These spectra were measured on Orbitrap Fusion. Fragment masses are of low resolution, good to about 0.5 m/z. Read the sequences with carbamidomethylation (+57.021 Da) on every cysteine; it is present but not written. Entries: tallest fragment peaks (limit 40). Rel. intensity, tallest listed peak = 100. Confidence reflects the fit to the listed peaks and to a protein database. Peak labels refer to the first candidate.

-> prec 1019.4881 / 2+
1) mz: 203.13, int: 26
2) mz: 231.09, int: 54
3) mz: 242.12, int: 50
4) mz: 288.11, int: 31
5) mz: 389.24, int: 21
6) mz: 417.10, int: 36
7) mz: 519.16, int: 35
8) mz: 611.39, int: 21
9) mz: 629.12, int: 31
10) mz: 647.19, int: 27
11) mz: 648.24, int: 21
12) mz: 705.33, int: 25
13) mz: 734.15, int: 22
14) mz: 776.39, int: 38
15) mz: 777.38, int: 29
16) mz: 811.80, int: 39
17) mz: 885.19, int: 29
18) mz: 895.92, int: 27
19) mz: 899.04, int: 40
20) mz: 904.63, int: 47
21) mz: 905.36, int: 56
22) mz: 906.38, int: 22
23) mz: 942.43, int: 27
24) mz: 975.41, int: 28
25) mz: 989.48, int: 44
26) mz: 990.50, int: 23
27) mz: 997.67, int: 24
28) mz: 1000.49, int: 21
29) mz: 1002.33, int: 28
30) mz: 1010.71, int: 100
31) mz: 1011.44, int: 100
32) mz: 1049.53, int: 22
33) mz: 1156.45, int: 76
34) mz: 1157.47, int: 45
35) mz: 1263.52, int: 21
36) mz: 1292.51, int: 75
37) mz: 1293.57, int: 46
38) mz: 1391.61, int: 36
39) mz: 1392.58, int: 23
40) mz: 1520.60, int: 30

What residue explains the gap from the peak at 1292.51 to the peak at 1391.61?
Observed 99.10, residue mass 99.07, matched to valine (V).

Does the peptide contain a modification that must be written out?
Yes, the peptide has a heavy SILAC label on K8, a heavy SILAC label on K9 and a heavy SILAC label on K18.

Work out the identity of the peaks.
{"203.13": "a2", "231.09": "b2", "242.12": "y2", "288.11": "b3", "389.24": "a4", "417.10": "b4", "519.16": "y4", "629.12": "b6-H2O", "647.19": "b6", "648.24": "y5", "705.33": "y6", "776.39": "y7", "811.80": "y14^2", "895.92": "y16-H2O^2 or y16-NH3^2", "899.04": "b16^2", "904.63": "y16^2", "905.36": "y8", "906.38": "y8 M+1", "942.43": "b17^2", "1000.49": "b9-H2O", "1002.33": "y9-H2O", "1010.71": "precursor-H2O^2", "1011.44": "precursor-NH3^2", "1156.45": "y10", "1157.47": "y10 M+1", "1292.51": "y11", "1293.57": "y11 M+1", "1391.61": "y12", "1392.58": "y12 M+1", "1520.60": "y13"}

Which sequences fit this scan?
TEGETEVK(+8)K(+8)DEAGENYSK(+8)
Confidence: 99%

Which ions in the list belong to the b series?
b2, b3, b4, b6, b16 and b17.